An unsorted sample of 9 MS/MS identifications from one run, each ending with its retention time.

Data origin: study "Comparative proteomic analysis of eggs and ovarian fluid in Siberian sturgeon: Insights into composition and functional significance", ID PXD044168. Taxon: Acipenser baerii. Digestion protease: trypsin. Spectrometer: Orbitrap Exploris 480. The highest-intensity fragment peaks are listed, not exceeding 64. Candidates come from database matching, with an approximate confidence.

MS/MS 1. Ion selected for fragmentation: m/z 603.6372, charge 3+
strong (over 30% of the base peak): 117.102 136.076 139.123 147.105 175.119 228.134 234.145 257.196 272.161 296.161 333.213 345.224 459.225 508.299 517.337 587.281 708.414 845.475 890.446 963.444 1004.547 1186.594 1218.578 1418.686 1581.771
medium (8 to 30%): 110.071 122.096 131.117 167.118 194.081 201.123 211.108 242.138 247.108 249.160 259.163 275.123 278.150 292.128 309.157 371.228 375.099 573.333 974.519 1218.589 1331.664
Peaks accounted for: 175.119: y1, 508.299: y4, 708.414: y6, 845.475: y7, 974.519: y8, 1218.589: y10, 1331.664: y11, 1581.771: y13, 228.134: b2, 211.108: b2-NH3, 110.071: imm(H), 136.076: imm(Y)
Candidates, best first: {"VQYSLDEEHSLPVHR": "99%"}
RT (min): 28.4

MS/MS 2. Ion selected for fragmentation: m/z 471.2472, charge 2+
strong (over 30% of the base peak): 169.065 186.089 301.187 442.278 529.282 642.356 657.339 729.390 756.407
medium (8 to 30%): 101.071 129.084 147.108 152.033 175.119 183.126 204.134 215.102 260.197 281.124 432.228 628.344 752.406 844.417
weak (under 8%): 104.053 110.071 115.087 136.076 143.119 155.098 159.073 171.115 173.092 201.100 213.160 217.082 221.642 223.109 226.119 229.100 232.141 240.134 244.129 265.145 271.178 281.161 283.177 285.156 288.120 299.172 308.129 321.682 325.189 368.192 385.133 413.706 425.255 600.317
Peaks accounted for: 204.134: y2, 301.187: y3, 432.228: y4, 529.282: y5, 265.145: y5++, 600.317: y6, 657.339: y7, 756.407: y8, 186.089: b2, 285.156: b3, 283.177: y3-H2O, 226.119: internal GAP, 229.100: internal PM, 325.189: internal VGAP, 101.071: imm(Q), 104.053: imm(M)
Candidates, best first: {"GQVGAPMPGK": "99%"}
RT (min): 12.2

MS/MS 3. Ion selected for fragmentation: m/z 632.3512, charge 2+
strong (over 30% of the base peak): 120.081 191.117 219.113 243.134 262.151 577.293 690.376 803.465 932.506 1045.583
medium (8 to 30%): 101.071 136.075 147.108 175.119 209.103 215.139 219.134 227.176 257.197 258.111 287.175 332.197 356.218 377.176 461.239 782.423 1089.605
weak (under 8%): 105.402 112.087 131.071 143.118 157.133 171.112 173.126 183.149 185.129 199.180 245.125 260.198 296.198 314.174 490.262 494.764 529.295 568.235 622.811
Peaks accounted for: 175.119: y1, 262.151: y2, 377.176: y3, 490.262: y4, 577.293: y5, 690.376: y6, 803.465: y7, 932.506: y8, 1045.583: y9, 219.113: b2, 332.197: b3, 461.239: b4, 245.125: y2-NH3, 191.117: a2, 157.133: internal AL-CO, 185.129: internal AL, 199.180: internal LL-CO, 215.139: internal LE-CO, 227.176: internal LL, 243.134: internal LE, 314.174: internal ALE, 356.218: internal LEL, 112.087: imm(R-NH3), 120.081: imm(F)
Candidates, best first: {"FALELLSIDSR": "99%"}
RT (min): 74.7

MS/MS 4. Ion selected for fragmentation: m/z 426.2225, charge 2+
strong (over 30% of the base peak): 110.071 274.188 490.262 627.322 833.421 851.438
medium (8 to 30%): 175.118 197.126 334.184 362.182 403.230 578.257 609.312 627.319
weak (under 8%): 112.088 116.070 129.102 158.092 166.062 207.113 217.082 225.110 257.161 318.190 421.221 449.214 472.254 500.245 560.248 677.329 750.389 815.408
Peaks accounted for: 175.118: y1, 274.188: y2, 403.230: y3, 490.262: y4, 627.322: y5, 362.182: b3, 449.214: b4, 225.110: b4++, 578.257: b5, 677.329: b6, 158.092: y1-NH3, 257.161: y2-NH3, 472.254: y4-H2O, 609.312: y5-H2O, 207.113: b2-H2O, 560.248: b5-H2O, 197.126: a2, 334.184: a3, 421.221: a4, 851.438: parent, 217.082: internal SE, 110.071: imm(H), 112.088: imm(R-NH3)
Candidates, best first: {"(-17.03)-QLHSEVR": "99%"}
RT (min): 11.0

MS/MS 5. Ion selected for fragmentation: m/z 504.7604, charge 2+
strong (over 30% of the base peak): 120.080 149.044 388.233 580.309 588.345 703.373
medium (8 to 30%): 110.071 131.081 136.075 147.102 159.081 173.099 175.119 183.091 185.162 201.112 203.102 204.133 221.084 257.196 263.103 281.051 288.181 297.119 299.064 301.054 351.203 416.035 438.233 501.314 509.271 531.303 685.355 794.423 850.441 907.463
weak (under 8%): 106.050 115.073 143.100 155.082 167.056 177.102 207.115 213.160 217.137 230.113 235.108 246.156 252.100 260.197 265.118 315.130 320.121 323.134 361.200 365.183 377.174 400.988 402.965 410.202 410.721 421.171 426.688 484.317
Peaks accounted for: 175.119: y1, 246.156: y2, 388.233: y4, 501.314: y5, 588.345: y6, 703.373: y7, 850.441: y8, 907.463: y9, 421.171: b4, 131.081: a2, 320.121: internal GFD, 120.080: imm(F)
Candidates, best first: {"TGFDSIAAAR": "99%"}
Probable second peptide in the scan: EANLAASFGK [z=2] - 204.133: y2, 315.130: b3, 351.203: y3, 438.233: y4, 509.271: y5, 580.309: y6
RT (min): 31.4

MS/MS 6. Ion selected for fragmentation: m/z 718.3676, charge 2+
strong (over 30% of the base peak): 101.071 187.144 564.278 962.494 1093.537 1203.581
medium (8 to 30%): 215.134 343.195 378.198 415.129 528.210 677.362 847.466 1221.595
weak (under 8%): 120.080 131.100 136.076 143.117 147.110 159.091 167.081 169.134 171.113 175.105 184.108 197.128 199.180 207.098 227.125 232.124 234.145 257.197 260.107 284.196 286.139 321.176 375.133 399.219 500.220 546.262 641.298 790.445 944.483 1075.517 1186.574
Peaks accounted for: 147.110: y1, 234.145: y2, 321.176: y3, 378.198: y4, 564.278: y5, 677.362: y6, 790.445: y7, 847.466: y8, 962.494: y9, 1093.537: y10, 1221.595: y11, 343.195: b3, 546.262: y5-H2O, 944.483: y9-H2O, 1075.517: y10-H2O, 1203.581: y11-H2O, 197.128: b2-H2O, 187.144: a2, 143.117: internal GL-CO, 171.113: internal GL, 260.107: internal QM, 284.196: internal GLL, 286.139: internal DGL, 375.133: internal QMD, 101.071: imm(Q), 159.091: imm(W)
Candidates, best first: {"TIQMDGLLWGSSK": "99%"}
RT (min): 64.6

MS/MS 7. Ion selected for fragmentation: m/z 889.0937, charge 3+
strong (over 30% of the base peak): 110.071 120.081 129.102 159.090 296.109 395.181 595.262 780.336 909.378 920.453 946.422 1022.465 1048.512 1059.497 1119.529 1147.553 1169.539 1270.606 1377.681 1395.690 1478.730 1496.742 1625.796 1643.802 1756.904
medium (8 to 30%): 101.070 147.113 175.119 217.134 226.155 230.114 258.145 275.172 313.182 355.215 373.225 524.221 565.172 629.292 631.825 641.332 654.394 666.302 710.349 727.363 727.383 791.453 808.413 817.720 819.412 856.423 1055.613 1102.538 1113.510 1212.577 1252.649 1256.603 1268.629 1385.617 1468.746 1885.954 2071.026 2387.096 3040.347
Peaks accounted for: 147.113: y1, 296.109: y2, 395.181: y3, 524.221: y4, 595.262: y5, 666.302: y6, 780.336: y7, 909.378: y8, 1022.465: y9, 1169.539: y10, 1385.617: y12, 226.155: b2, 373.225: b3, 654.394: b6, 791.453: b7, 1395.690: b13, 1496.742: b14, 1643.802: b15, 1756.904: b16, 1885.954: b17, 2071.026: b19, 129.102: y1-H2O, 355.215: b3-H2O, 631.825: b12-H2O++, 1377.681: b13-H2O, 1478.730: b14-H2O, 1625.796: b15-H2O, 1468.746: a14, 110.071: imm(H), 120.081: imm(F)
Candidates, best first: {"KPFPIAHGTTTEDTFLENAAEVC(+45.99)K": "99%"}
RT (min): 64.1

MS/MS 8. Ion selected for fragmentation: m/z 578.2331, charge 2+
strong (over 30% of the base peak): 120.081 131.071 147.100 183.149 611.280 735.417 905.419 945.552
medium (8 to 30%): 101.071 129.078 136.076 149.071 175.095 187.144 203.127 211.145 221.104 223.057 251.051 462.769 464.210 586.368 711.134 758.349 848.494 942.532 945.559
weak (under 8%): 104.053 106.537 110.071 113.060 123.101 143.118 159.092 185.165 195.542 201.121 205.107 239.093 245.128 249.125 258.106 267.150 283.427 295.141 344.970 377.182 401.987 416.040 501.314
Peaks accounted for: 377.182: y3, 464.210: y4, 611.280: y5, 758.349: y6, 905.419: y7, 251.051: b2, 223.057: a2, 120.081: imm(F)
Candidates, best first: {"TC(+45.99)FFFSSDR": "99%"}
RT (min): 67.3

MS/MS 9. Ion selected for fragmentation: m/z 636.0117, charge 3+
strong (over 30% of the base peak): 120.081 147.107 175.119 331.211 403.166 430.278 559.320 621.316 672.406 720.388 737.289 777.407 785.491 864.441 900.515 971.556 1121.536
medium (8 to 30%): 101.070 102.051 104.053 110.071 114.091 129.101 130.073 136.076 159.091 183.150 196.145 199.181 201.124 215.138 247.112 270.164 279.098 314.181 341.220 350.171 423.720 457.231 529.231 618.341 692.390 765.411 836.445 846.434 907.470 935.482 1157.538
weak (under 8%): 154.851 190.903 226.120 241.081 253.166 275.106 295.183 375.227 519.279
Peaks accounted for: 175.119: y1, 331.211: y3, 430.278: y4, 559.320: y5, 672.406: y6, 785.491: y7, 900.515: y8, 971.556: y9, 621.316: b5, 720.388: b6, 777.407: b7, 864.441: b8, 935.482: b9, 1121.536: b11, 314.181: y3-NH3, 253.166: b2-NH3, 846.434: b8-H2O, 423.720: b8-H2O++, 692.390: a6, 836.445: a8, 104.053: imm(M), 136.076: imm(Y)
Candidates, best first: {"IRGYMVGSAADLLEVGVR": "99%"}
RT (min): 61.9